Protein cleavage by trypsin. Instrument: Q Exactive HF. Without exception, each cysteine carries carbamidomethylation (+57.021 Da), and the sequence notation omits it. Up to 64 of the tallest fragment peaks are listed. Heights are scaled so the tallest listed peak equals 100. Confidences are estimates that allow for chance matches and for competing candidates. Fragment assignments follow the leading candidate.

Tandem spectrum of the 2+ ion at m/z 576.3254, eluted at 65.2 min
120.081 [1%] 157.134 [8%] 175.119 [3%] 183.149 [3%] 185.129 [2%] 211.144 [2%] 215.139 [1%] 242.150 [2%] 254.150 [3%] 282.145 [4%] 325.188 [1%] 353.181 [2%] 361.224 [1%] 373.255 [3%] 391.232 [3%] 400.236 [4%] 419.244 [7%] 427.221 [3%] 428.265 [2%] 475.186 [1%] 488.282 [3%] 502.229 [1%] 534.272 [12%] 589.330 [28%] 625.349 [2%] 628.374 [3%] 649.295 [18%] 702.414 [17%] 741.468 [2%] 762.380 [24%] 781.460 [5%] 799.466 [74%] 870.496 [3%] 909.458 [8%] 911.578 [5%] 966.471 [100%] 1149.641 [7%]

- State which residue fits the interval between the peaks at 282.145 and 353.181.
  That is a gap of 71.036, so it matches alanine (A) (residue mass 71.037).

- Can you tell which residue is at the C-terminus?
  Arginine [R].

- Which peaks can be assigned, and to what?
  175.119 y(1), 373.255 y(3), 488.282 y(4), 589.330 y(5), 702.414 y(6), 799.466 y(7), 400.236 y(7)^2+, 870.496 y(8), 282.145 b(3), 353.181 b(4), 781.460 y(7)-18, 391.232 y(7)-18^2+, 254.150 a(3), 325.188 a(4), 157.134 int(LA-28), 183.149 int(PL-28), 185.129 int(LA), 211.144 int(PL), 215.139 int(LT), 242.150 int(GLA), 427.221 int(PLTD)

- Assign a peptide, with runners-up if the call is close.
  [Gln->pyro-Glu]-QGLAPLTDVVR
How sure: 99%

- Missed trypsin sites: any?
  None.

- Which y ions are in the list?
  y1, y3, y4, y5, y6, y7 and y8.

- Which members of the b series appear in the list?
  b3 and b4.